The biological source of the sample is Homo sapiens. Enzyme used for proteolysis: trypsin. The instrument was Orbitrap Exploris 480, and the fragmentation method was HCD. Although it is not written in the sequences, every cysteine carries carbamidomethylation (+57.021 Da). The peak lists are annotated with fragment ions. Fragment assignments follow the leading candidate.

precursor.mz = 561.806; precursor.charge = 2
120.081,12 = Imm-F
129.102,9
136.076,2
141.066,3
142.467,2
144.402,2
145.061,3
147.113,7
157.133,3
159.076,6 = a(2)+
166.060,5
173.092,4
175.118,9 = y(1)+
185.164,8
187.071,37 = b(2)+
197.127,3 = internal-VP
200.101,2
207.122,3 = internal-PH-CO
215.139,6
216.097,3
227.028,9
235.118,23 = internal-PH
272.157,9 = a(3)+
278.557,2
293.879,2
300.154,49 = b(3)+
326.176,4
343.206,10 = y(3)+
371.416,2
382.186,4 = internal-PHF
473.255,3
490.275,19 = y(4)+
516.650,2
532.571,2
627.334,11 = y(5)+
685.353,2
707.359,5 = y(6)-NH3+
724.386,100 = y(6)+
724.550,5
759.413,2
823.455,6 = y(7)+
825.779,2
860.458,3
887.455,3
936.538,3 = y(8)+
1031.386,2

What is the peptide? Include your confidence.
1. GELVPHFPAR, confident, 99%